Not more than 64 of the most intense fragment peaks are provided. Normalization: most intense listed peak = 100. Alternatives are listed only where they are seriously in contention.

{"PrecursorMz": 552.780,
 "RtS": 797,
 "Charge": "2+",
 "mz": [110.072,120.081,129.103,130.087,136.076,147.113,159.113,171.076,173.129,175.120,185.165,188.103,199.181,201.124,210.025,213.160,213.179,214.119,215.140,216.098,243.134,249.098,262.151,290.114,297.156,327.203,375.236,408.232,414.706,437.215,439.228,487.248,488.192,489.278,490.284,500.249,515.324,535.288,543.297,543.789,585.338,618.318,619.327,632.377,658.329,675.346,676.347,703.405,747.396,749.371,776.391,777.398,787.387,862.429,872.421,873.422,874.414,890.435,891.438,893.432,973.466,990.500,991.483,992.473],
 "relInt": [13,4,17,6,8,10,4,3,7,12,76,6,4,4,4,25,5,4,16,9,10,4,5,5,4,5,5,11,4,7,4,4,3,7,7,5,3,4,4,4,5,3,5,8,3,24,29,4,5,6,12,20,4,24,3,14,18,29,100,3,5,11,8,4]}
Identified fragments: 175.120 is y1, 375.236 is y3, 632.377 is y6, 747.396 is y7, 862.429 is y8, 991.483 is y9, 243.134 is b2, 973.466 is y9-18, 215.140 is a2
Best hit: LEDDGTVVTR, 90%
PTMs: none | Formula: C45H77N13O19 | Intensity explained: 14% | Species: Danio rerio | Order not fixed by the main ion series: G5-V7, V8-T9
Probably mixed in: LVNTGENLSR, 2+, precursor 551.80. Ions: 213.160 is b2, 262.151 is y2, 327.203 is b3, 489.278 is y4, 618.318 is y5, 675.346 is y6, 776.391 is y7, 890.435 is y8

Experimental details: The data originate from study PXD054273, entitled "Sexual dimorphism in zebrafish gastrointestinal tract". The sample was sourced from Danio rerio. Sample conditions: material: gastrointestinal tract. Digestion enzyme: trypsin. Instrument used: Q Exactive HF. Fragmentation used: HCD.